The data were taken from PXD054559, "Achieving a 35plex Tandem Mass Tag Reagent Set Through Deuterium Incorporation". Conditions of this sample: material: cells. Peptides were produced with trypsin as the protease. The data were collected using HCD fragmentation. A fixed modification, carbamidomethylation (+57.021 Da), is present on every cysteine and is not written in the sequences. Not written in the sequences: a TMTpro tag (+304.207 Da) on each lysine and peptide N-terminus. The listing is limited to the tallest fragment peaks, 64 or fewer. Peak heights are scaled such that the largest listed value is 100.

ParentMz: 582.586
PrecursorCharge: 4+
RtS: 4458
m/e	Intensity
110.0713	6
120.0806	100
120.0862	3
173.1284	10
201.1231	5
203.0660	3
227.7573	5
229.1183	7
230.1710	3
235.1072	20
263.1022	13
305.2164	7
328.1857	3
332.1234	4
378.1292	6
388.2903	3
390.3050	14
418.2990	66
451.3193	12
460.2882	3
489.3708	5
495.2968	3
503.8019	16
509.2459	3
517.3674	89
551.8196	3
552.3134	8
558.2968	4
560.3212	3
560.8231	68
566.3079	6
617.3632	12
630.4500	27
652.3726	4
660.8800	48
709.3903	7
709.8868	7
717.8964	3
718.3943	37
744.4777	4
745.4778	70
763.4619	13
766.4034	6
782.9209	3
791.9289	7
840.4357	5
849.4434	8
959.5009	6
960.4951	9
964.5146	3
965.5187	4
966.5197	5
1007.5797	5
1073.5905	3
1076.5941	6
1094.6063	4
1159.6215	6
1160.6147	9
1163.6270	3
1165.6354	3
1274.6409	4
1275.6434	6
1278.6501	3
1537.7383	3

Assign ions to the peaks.
- y1 +K, 451.3193
- y4 +PSQ, 763.4619
- y5++ +R, 460.2882
- y6++ +S, 503.8019
- y7++ +N, 560.8231
- y8++ +I, 617.3632
- y9++ +S, 660.8800
- y10++ +D, 718.3943
- y11++ +F, 791.9289
- y12++ +D, 849.4434
- b1 +I, 418.2990
- b2 +V, 517.3674
- b3 +I, 630.4500
- b4 +D, 745.4778
- b6 +FD, 1007.5797
- b7 +S, 1094.6063
- y7-H2O++, 551.8196
- y7-NH3++, 552.3134
- y9-NH3++, 652.3726
- y10-H2O++, 709.3903
- y10-NH3++, 709.8868
- y12-H2O++, 840.4357
- b7-H2O, 1076.5941
- a1, 390.3050
- a2, 489.3708
- int. SI-CO, 173.1284
- int. SI, 201.1231
- int. DS, 203.0660
- int. ID, 229.1183
- int. DF-CO, 235.1072
- int. DF, 263.1022
- int. VID, 328.1857
- int. DFD, 378.1292
- F immonium, 120.0806
- tag ion, 305.2164

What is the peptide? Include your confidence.
IVIDFDSINSRPSQK
ID confidence: 99%